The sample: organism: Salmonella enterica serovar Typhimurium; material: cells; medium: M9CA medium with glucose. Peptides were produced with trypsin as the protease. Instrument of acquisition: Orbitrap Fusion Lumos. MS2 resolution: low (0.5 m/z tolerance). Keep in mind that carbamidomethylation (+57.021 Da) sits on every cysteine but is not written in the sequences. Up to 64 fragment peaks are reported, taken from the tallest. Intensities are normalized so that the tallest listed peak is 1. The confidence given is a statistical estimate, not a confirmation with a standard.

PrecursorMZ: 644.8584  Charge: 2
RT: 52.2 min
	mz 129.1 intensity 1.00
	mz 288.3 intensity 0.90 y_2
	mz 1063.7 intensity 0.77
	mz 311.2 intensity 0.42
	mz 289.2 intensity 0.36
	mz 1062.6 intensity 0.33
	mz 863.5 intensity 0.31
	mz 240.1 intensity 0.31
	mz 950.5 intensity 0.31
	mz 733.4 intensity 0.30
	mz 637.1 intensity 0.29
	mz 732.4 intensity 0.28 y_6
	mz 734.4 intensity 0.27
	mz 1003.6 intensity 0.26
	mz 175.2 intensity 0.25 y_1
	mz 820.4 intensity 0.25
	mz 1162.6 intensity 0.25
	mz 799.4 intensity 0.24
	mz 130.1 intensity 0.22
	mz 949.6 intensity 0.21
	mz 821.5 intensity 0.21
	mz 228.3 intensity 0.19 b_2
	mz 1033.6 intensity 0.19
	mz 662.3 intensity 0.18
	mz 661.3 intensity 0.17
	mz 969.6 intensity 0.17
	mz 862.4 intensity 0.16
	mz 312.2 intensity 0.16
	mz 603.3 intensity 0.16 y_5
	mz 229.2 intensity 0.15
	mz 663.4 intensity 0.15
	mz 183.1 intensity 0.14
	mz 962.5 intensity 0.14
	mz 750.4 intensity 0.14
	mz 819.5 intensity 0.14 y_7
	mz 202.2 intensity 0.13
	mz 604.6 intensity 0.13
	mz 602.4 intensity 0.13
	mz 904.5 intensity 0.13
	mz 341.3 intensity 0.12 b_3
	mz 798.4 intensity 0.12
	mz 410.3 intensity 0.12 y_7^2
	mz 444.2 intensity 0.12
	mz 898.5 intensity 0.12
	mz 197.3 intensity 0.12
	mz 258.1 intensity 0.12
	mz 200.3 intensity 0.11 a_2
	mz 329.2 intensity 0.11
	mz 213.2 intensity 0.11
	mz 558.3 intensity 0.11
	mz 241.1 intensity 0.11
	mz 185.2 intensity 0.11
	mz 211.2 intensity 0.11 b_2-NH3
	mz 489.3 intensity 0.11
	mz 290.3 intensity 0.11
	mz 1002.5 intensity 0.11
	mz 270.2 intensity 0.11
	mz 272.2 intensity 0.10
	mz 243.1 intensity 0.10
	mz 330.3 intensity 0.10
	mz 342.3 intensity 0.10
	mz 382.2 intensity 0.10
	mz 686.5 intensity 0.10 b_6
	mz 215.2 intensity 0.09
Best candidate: KVIESESLDLR (confidence 99%)
Mods: none | Molecular formula: C55H97N15O20 | Theoretical neutral mass: 1287.7034 Da | Error: -0.9 ppm | Share of listed intensity explained: 19% | Cleavages seen: 7 of 10 | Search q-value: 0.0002 | Order not shown by the fragments: K1-V2, S7-D9